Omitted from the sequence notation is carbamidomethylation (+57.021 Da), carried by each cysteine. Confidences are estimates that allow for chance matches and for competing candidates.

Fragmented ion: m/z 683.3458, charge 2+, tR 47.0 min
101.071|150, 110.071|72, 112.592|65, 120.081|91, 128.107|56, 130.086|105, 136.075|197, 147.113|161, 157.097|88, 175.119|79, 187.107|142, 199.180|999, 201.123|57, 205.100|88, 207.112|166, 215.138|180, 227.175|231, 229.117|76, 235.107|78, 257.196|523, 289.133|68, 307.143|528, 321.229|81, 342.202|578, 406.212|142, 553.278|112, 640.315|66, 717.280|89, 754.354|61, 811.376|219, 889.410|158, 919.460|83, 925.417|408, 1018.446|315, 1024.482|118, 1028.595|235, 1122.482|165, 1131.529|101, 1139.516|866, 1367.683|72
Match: IIDVNGNSFVCK
Certainty: 0.99
Other possibilities: none close
Formula: C59H96N16O19S | Monoisotopic mass: 1364.6758 Da | Precursor error: +0.9 ppm | Backbone bonds with an ion: 10 of 11 | Stretches of unproven order: none
Peak annotations:
* 147.113 = y1+
* 307.143 = y2+
* 406.212 = y3+
* 553.278 = y4+
* 640.315 = y5+
* 754.354 = y6+
* 811.376 = y7+
* 925.417 = y8+
* 1024.482 = y9+
* 1139.516 = y10+
* 227.175 = b2+
* 342.202 = b3+
* 130.086 = y1-NH3+
* 289.133 = y2-H2O+
* 1122.482 = y10-NH3+
* 199.180 = a2+
* 201.123 = internal-ID-CO
* 207.112 = internal-SF-CO
* 229.117 = internal-ID
* 235.107 = internal-SF
* 120.081 = imm. F

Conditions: The biological material was derived from Schistosoma mansoni. Proteolysis was carried out with trypsin. Instrument = Q Exactive HF.